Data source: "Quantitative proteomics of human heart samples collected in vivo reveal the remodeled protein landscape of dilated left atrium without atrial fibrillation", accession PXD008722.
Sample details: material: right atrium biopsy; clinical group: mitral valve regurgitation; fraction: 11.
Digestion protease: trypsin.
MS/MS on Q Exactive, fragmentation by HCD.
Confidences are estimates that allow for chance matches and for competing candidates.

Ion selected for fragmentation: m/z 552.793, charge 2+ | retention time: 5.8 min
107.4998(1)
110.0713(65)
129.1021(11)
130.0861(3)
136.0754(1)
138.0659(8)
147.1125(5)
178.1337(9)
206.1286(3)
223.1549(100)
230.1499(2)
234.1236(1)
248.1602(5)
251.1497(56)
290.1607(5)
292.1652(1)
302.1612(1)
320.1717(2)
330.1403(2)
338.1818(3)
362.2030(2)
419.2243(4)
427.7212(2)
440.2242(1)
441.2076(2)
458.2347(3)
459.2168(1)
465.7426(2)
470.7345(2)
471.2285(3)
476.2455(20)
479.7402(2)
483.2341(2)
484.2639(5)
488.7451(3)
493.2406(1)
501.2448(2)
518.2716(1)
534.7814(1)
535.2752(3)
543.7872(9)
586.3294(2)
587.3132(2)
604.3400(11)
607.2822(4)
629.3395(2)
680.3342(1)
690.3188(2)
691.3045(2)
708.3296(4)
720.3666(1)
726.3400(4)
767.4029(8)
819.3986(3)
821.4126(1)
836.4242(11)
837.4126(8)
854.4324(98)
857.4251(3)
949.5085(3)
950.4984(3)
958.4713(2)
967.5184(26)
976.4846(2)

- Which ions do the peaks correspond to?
  110.07 -> immonium H | 129.10 -> y1-H2O | 130.09 -> y1-NH3 | 136.08 -> immonium Y | 147.11 -> y1 | 223.15 -> a2 | 230.15 -> y2-H2O | 248.16 -> y2 | 251.15 -> b2 | 292.17 -> internal YK | 320.17 -> b3-H2O | 330.14 -> internal GGNT | 338.18 -> b3 | 362.20 -> y3 | 419.22 -> y4 | 427.72 -> y8++ | 458.23 -> y5-H2O | 459.22 -> y5-NH3 | 470.73 -> b9-H2O++ | 471.23 -> b9-NH3++ | 476.25 -> y5 | 479.74 -> b9++ | 483.23 -> b4-H2O | 484.26 -> y9++ | 501.24 -> b4 | 543.79 -> parent-H2O++ | 586.33 -> y6-H2O | 587.31 -> y6-NH3 | 604.34 -> y6 | 629.34 -> b5 | 767.40 -> y7 | 836.42 -> y8-H2O | 837.41 -> y8-NH3 | 854.43 -> y8 | 857.43 -> b8 | 949.51 -> y9-H2O | 950.50 -> y9-NH3 | 958.47 -> b9 | 967.52 -> y9

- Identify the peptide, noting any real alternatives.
  - HISYKGGNTK, 0.99

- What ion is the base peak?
  The annotation at m/z 223.1549 is a2, which stands for the first 2 residues (HI), charge 1+, minus CO.

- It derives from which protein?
  Collagen alpha-1(XIV) chain (COL14A1, Q05707), residues 1102 to 1111.

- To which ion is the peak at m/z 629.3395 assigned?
  The ion at m/z 629.3395 is b5, corresponding to the first 5 residues (HISYK), charge 1+.

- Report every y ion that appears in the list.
  y1, y2, y3, y4, y5, y6, y7, y8 and y9.